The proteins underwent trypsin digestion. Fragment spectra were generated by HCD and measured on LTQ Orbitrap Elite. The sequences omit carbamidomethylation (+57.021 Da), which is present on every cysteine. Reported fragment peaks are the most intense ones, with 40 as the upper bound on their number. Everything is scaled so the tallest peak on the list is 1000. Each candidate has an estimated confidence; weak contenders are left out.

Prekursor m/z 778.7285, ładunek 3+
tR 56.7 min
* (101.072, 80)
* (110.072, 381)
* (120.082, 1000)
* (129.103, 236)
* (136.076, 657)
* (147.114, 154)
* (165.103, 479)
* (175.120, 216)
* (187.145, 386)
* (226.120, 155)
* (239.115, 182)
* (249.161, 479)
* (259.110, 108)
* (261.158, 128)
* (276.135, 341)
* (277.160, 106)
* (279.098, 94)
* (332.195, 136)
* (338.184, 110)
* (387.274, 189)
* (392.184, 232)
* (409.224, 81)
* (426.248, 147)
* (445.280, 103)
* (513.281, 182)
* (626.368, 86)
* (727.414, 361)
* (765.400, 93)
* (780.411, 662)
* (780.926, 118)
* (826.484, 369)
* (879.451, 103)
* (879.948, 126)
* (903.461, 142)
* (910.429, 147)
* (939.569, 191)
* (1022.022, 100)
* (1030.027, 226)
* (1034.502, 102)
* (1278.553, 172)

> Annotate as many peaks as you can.
y1 = 175.120, y3++ = 165.103, y4 = 426.248, y5 = 513.281, y6 = 626.368, y7 = 727.414, y8 = 826.484, y9 = 939.569, y14++ = 765.400, y16++ = 879.451, y19++ = 1030.027, b2 = 276.135, y4-NH3 = 409.224, b2-NH3 = 259.110, internal SHL = 338.184, Q immonium = 101.072, H immonium = 110.072, F immonium = 120.082, y16++ isotope = 879.948

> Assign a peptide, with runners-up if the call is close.
FQSTINNHDNSHLVTISPGPR
Assignment confidence: confident, 99%
Competing matches: -
Apparently also in the isolation window: IYDEMDNTQLANK/2 at m/z 777.86, with y1 = 147.114, y2 = 261.158, y3 = 332.195, b3 = 392.184, y4 = 445.280, y8 = 903.461, y9 = 1034.502